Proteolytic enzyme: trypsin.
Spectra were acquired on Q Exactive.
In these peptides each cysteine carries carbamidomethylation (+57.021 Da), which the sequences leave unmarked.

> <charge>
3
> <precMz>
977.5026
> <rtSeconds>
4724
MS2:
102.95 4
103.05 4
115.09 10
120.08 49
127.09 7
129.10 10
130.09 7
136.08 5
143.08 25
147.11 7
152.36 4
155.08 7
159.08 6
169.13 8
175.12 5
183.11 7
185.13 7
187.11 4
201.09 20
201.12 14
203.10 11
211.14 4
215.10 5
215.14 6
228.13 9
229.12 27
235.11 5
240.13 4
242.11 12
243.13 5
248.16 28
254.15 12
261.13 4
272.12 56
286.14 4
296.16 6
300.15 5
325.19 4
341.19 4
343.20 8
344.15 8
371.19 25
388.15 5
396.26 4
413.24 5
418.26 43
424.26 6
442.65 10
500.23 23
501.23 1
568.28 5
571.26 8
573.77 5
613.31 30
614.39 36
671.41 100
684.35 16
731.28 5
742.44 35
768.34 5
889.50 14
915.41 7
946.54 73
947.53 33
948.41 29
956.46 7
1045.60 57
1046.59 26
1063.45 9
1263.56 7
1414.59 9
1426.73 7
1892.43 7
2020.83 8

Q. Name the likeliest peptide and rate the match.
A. AAEVELASNADVEDITGTVVGFAGPVGLTK (high, 99%)

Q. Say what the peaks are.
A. 115.09 (a2) | 120.08 (imm. F) | 127.09 (int(GP-CO)) | 129.10 (y1-H2O) | 130.09 (y1-NH3) | 143.08 (b2) | 147.11 (y1) | 155.08 (int(GP)) | 159.08 (int(AS)) | 185.13 (int(LA)) | 187.11 (int(DV-CO)) | 201.09 (int(AE)) | 201.12 (y4-NH3(2+)) | 215.10 (int(DV)) | 215.14 (int(IT)) | 229.12 (int(EV)) | 243.13 (int(EL)) | 248.16 (y2) | 254.15 (int(GPV)) | 272.12 (b3) | 300.15 (int(AEV)) | 325.19 (int(AGPV)) | 343.20 (a4) | 344.15 (int(DVE)) | 371.19 (b4) | 413.24 (int(VELA)) | 418.26 (y4) | 500.23 (b5) | 613.31 (b6) | 614.39 (y6) | 671.41 (y7) | 684.35 (b7) | 742.44 (y8) | 889.50 (y9) | 946.54 (y10) | 956.46 (b10) | 1045.60 (y11)

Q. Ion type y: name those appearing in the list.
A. y1, y2, y4, y6, y7, y8, y9, y10 and y11.

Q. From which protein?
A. Proline--tRNA ligase (proS, A0AA87NRP9, Treponema medium), residues 318 to 347.

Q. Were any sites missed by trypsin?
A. No missed cleavages.